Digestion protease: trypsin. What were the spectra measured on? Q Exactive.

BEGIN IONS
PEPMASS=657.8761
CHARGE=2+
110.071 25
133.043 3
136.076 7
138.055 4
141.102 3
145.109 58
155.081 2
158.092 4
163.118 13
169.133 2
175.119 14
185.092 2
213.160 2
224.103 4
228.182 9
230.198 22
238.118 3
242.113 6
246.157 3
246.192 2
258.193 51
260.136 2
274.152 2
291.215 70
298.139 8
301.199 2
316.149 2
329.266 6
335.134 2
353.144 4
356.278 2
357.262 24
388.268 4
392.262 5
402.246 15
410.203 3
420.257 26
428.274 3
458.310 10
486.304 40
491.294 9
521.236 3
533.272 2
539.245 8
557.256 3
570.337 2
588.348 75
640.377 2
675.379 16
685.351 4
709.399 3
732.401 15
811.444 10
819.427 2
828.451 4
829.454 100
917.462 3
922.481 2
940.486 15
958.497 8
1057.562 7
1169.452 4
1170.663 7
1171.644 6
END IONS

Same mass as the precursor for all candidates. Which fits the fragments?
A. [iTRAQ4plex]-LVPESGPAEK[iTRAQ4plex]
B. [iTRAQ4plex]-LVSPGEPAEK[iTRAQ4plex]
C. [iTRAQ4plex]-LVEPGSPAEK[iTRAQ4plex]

Which one? C, [iTRAQ4plex]-LVEPGSPAEK[iTRAQ4plex]. Matching the b and y ions to the spectrum gives 9 for A, 8 for B and 13 for C.

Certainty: 0.99
Peak assignments:
- y7, 829.454
- y4, 588.348
- y1, 291.215
- cleaved tag, 145.109
- b1, 258.193
- b3, 486.304
- y2, 420.257
- b2, 357.262
- a1, 230.198
- y5, 675.379
- y6, 732.401
- y8-18, 940.486
- y2-18, 402.246
- a3, 458.310
- y7-18, 811.444
- y3, 491.294
- y8, 958.497
- internal PGSPAE, 539.245
- internal PAE, 298.139
- y9, 1057.562
- internal PGS, 242.113
- a2, 329.266
- internal PGS-18, 224.103
- b6-18, 709.399
- internal PGSPA, 410.203
- y4-18, 570.337
- internal PG, 155.081
- internal SP, 185.092
- b5, 640.377